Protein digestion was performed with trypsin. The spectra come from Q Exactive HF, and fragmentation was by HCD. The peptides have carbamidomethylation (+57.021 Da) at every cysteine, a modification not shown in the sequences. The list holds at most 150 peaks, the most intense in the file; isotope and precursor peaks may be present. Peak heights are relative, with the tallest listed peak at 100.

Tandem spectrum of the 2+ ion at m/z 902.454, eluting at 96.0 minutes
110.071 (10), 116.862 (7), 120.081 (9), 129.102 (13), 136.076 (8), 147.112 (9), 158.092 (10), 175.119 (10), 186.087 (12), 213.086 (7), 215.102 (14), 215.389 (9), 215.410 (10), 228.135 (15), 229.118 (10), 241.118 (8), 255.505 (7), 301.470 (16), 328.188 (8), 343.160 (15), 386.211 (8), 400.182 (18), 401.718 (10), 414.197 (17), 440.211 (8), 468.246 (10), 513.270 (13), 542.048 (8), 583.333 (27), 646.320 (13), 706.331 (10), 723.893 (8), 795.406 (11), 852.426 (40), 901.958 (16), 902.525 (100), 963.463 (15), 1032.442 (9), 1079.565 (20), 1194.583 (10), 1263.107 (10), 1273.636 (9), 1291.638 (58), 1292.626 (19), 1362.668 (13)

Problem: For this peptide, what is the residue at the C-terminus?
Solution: Lysine (K).

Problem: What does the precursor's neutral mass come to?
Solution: 1802.893 Da. Working: subtract the proton mass 1.00728 from the m/z, then multiply by 2.

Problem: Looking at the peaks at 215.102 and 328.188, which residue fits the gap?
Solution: A gap of 113.086 fits leucine or isoleucine (L/I), residue mass 113.084.

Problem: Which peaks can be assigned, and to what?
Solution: immonium H 110.071, y1-H2O 129.102, y1 147.112, internal-NA-CO 158.092, internal-NA 186.087, internal-PD 213.086, b2 215.102, internal-IN 228.135, internal-DI 229.118, b3 328.188, internal-DIN 343.160, internal-DVQG 400.182, internal-DINA 414.197, internal-PDVQ 440.211, b5 513.270, y4 583.333, y11^2+ 646.320, y6 795.406, y7 852.426, y8-NH3 963.463, y9 1079.565, y10 1194.583, y11-H2O 1273.636, y11 1291.638, y12 1362.668

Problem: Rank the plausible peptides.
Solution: VDINAPDVQGPDWHLK - secure, 99%

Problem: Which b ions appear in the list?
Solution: b2, b3 and b5.

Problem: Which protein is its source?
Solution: AHNAK nucleoprotein (AHNAK, A0ABB5UP96), residues 2612 to 2627; number of other genes with the same peptide: 11.

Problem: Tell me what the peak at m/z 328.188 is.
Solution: Identity of m/z 328.188: b3 - the first 3 residues (VDI), charge 1+.

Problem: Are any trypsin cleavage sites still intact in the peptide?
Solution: The peptide contains none.